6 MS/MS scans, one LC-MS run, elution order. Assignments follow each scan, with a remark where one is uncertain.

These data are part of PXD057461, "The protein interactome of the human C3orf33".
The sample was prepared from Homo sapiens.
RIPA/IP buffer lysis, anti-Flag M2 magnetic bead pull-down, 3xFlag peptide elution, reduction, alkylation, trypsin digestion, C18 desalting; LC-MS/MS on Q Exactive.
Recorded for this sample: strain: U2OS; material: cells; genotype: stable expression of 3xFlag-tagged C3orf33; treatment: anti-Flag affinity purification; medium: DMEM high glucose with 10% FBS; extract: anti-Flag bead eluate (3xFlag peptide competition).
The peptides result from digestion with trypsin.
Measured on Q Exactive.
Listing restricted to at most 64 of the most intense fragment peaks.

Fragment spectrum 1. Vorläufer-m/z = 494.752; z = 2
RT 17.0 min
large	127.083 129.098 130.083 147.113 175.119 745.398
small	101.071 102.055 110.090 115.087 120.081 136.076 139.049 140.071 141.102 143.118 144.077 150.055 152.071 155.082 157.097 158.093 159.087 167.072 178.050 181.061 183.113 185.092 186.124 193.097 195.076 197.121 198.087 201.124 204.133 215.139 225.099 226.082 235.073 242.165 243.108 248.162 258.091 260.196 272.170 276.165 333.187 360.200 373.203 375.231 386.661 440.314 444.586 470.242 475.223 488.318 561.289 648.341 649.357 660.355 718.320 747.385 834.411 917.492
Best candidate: GPSSVE(cam)DIK
Probability correct: 0.35
Also possible: GPSSVED(cam)IK 0.05
Matched peaks for the first candidate:
147.113: y1
155.082: b2
260.196: y2
375.231: y3
561.289: y4
660.355: y5
747.385: y6
834.411: y7

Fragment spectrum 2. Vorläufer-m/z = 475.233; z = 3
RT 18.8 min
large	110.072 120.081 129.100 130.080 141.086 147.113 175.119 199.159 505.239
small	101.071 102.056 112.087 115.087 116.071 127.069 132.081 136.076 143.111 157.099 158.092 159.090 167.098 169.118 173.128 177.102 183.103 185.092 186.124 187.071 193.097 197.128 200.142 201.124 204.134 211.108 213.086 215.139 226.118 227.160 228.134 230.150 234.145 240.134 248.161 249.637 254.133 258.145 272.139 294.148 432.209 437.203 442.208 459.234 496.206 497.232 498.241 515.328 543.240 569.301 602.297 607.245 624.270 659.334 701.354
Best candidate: (cam)-KFGDPVVQSDM(ox)K
Probability correct: 0.50
Also possible: K(cam)FGDPVVQSDM(ox)K 0.20; KFGD(cam)PVVQSDM(ox)K 0.05
Matched peaks for the first candidate:
101.071: immonium Q
120.081: immonium F
129.100: y1-H2O
147.113: y1
158.092: b2-H2O++
167.098: b2++
186.124: b1
230.150: y2-CH4SO
294.148: y2
432.209: y4-CH4SO
496.206: y4
505.239: b4
602.297: b5
607.245: y5-NH3
624.270: y5
659.334: y6-CH4SO
701.354: b6

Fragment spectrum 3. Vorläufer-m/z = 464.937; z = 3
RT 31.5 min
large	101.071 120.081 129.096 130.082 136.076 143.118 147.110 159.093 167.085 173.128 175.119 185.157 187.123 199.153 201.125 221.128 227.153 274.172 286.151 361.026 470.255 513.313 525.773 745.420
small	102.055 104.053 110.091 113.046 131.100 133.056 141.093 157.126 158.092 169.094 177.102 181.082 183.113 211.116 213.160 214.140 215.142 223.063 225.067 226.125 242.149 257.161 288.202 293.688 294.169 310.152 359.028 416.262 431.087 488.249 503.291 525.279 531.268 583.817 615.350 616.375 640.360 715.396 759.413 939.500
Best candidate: LLVQH(cam)EINTLR
Probability correct: 0.75
Matched peaks:
101.071: immonium Q
102.055: immonium E
158.092: y1-NH3
175.119: y1
288.202: y2
470.255: y7++
503.291: y4
525.279: y8-H2O++
525.773: y8-NH3++
583.817: y9++
616.375: y5
640.360: y10++
745.420: y6
759.413: b6-H2O
939.500: y7

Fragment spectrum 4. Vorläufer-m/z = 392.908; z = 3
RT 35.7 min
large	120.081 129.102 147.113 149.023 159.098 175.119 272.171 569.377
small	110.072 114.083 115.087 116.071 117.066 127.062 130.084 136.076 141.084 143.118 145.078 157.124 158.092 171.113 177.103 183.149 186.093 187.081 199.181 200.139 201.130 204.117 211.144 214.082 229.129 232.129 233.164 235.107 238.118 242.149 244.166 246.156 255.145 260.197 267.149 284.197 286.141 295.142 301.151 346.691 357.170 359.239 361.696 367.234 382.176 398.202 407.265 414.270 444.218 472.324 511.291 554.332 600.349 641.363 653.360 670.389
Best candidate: DK(cam)PLPPLLAR
Probability correct: 0.15
Also possible: (cam)-DKPLPPLLAR 0.15; D(cam)KPLPPLLAR 0.10
Matched peaks for the first candidate:
158.092: y1-NH3
175.119: y1
229.129: y2-NH3
246.156: y2
301.151: b2
359.239: y3
398.202: b3
472.324: y4
511.291: b4
569.377: y5

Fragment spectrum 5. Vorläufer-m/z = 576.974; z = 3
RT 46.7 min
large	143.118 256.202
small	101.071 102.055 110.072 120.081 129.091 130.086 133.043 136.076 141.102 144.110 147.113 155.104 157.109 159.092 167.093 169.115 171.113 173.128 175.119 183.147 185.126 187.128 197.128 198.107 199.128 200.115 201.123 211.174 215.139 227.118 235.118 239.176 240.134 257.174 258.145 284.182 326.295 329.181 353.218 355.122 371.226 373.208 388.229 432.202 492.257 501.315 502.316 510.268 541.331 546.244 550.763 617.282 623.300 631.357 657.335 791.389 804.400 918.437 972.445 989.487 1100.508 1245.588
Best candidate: (cam)-LLSLGAQANFFHPEK
Probability correct: 0.90
Modified residues: carbamidomethylation on the N-terminus
Chemical formula: C80H121N21O22
Matched peaks:
101.071: immonium Q
102.055: immonium E
110.072: immonium H
120.081: immonium F
130.086: y1-NH3
143.118: a1
147.113: y1
171.113: b1
173.128: internal LS-CO
201.123: internal LS
235.118: internal HP
256.202: a2
258.145: y2-H2O
329.181: internal SLGA
353.218: b3-H2O
371.226: b3
373.208: y3
432.202: internal FFH
492.257: y4-H2O
510.268: y4
541.331: b5
546.244: internal NFFH
550.763: y9-NH3++
623.300: y11++
657.335: y5
804.400: y6
918.437: y7
972.445: y8-NH3
989.487: y8
1100.508: y9-NH3
1245.588: y11

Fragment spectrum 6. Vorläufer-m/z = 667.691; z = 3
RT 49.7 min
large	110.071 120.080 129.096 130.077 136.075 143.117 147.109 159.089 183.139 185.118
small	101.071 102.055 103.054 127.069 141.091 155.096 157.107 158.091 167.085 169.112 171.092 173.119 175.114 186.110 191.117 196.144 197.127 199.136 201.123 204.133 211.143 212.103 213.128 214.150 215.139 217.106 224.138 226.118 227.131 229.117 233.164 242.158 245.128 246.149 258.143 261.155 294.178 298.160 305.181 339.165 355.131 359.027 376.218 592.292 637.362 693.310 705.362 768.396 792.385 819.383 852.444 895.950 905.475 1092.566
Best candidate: LPSPAHH(cam)LWSLLSEATGK
Probability correct: 0.20
Also possible: LPSPAH(cam)HLWSLLSEATGK 0.20
Matched peaks for the first candidate:
102.055: immonium E
110.071: immonium H
159.089: immonium W
204.133: y2
211.143: b2
305.181: y3
376.218: y4
592.292: y6
768.396: y13++
852.444: y15++
895.950: y16++